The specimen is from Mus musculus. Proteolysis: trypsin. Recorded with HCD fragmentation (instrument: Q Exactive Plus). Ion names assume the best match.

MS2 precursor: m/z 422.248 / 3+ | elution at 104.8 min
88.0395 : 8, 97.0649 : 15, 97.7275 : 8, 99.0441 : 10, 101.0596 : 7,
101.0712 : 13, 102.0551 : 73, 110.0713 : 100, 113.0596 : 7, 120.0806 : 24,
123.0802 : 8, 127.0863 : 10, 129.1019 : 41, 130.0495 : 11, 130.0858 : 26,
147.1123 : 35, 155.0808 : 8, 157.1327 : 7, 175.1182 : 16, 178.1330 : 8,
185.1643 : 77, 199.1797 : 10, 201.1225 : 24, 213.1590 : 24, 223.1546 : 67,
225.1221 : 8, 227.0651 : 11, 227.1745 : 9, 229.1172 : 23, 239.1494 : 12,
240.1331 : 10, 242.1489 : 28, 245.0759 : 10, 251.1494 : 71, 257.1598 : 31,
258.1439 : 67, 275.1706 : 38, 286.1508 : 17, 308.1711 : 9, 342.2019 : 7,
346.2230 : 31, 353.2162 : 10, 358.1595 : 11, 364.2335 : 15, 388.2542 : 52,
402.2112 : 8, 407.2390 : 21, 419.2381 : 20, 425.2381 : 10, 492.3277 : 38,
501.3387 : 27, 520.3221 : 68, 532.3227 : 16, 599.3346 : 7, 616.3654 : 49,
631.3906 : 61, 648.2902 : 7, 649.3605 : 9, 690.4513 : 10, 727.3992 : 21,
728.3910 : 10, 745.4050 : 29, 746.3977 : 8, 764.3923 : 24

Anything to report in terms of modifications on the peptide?
None to report.

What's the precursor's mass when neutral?
Computed: 1263.722 Da. Method: (m/z − 1.00728) × 3.

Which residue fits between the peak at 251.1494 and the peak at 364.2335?
With a residue mass of 113.0841, leucine or isoleucine (L/I) matches the gap of 113.0841.

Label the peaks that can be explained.
147.1123: y1+ +K, 275.1706: y2+ +Q, 388.2542: y3+ +L, 501.3387: y4+ +L, 616.3654: y5+ +D, 745.4050: y6+ +E, 251.1494: b2+ +HL, 364.2335: b3+ +L, 520.3221: b5+ +GV, 649.3605: b6+ +E, 764.3923: b7+ +D, 129.1019: y1-H2O+, 130.0858: y1-NH3+, 257.1598: y2-H2O+, 258.1439: y2-NH3+, 599.3346: y5-NH3+, 727.3992: y6-H2O+, 346.2230: b3-H2O+, 223.1546: a2+, 492.3277: a5+, 199.1797: LL-CO internal, 201.1225: VE-CO internal, 227.0651: ED-H2O internal, 227.1745: LL internal, 229.1172: VE internal, 242.1489: LQ internal, 245.0759: ED internal, 342.2019: DLL internal, 358.1595: EDL internal, 88.0395: imm(D), 101.0712: imm(Q), 102.0551: imm(E), 110.0713: imm(H)

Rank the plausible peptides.
* HLLGVEDLLQK (0.99)

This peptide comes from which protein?
Spectrin beta chain, non-erythrocytic 1 (Sptbn1, Q62261), residues 559 to 569.